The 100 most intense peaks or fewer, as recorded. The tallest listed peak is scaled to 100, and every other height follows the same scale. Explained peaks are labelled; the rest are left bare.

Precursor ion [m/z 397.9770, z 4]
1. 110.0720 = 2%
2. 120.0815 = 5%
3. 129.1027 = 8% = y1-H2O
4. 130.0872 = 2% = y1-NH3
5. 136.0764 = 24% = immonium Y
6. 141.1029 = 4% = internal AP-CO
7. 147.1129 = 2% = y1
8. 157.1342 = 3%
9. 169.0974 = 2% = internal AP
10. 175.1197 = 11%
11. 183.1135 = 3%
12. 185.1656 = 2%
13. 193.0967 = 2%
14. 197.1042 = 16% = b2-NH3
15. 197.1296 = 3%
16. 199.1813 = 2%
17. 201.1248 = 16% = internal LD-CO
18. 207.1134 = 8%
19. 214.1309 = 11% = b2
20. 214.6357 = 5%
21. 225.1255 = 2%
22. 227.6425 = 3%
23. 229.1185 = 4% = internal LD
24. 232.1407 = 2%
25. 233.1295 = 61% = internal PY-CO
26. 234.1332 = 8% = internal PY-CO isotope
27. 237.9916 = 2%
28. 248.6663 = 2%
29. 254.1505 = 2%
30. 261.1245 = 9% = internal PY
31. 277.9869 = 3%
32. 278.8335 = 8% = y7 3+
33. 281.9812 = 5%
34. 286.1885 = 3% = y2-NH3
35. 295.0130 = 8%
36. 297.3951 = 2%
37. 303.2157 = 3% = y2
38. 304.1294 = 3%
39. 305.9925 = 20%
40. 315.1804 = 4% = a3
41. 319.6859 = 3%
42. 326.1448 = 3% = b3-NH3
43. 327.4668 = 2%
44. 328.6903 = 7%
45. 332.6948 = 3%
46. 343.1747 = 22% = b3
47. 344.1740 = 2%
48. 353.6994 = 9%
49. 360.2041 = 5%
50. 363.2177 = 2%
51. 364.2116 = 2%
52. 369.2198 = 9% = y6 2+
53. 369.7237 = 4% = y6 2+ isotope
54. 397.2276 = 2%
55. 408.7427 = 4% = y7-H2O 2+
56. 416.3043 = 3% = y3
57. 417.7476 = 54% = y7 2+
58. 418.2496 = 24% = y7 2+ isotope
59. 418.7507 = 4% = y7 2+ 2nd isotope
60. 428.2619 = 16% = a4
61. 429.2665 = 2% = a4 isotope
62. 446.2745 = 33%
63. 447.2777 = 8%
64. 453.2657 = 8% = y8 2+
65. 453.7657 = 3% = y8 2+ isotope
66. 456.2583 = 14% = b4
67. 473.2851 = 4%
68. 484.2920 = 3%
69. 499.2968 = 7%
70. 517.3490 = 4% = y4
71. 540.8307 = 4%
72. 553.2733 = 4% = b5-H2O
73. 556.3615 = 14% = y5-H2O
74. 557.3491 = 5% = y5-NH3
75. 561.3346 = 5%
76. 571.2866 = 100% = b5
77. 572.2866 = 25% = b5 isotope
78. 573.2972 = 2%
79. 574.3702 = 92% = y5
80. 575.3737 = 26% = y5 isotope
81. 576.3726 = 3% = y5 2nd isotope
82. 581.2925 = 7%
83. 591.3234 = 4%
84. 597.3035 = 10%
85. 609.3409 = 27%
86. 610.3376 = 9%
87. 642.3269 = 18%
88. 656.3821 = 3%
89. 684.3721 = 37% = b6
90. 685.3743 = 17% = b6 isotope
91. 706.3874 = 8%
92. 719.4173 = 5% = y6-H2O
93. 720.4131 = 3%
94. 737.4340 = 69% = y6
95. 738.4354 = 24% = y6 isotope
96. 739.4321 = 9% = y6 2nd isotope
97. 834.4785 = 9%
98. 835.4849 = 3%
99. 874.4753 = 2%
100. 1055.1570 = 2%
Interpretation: GRELDLAPYGTLRK
Probability: 0.99
Monoisotopic mass: 1587.8733 Da
Protein's organism: Homo sapiens
Measured neutral mass: 1587.879 Da

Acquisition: The specimen is from Homo sapiens. Ions fragmented via HCD.